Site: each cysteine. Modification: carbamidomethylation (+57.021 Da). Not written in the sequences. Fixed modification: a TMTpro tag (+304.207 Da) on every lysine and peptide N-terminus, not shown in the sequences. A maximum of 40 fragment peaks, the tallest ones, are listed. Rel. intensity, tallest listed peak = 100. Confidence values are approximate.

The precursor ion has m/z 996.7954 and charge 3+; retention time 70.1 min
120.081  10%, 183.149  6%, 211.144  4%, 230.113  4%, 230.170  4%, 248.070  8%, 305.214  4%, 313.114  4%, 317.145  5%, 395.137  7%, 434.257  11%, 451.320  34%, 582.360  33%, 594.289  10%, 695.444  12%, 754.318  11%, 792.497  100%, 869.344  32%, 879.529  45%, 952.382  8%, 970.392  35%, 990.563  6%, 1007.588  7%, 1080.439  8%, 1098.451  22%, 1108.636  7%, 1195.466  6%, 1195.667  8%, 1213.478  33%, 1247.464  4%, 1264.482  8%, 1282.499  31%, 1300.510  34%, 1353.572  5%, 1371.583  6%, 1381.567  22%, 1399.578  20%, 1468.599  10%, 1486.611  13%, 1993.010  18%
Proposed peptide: ECCDTQDSVSCFSTQSPLMK, confident
Mass error: +0.5 ppm; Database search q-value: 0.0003; Protein match: Vitamin D-binding protein (Gc, P04276); Taxon: Rattus norvegicus; Observed mass: 2987.364 Da
Annotation: 792.50: y4 | 879.53: y5 | 970.39: b5 | 1300.51: b8 | 451.32: y1 | 582.36: y2 | 1213.48: b7 | 869.34: b4 | 1282.50: b8-H2O | 1098.45: b6 | 1381.57: b9-H2O | 1399.58: b9 | 1486.61: b10 | 695.44: y3 | 754.32: b3 | 434.26: b1 | 594.29: b2 | 120.08: Imm-F | 1468.60: b10-H2O | 1195.67: y8 | 952.38: b5-H2O | 1080.44: b6-H2O | 248.07: internal SC | 1007.59: y6 | 1108.64: y7 | 395.14: internal SCF | 1195.47: b7-H2O | 1371.58: a9 | 183.15: internal PL-CO | 990.56: y6-NH3 | 317.15: internal STQ | 230.11: internal TQ | 305.21: cleaved tag | 211.14: internal PL

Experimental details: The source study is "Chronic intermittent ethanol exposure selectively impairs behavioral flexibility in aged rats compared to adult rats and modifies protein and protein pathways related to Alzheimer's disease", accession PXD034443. This sample is of Rattus norvegicus origin. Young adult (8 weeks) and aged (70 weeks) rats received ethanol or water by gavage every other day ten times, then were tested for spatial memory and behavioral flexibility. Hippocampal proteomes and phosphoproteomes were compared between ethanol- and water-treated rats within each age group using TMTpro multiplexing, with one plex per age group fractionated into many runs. Sample conditions: material: hippocampus; time: young adult (8 weeks old at start); tmt mix: ethanol gavage and water gavage rats; fraction: 20. Protease: trypsin. Spectra were acquired on Q Exactive HF.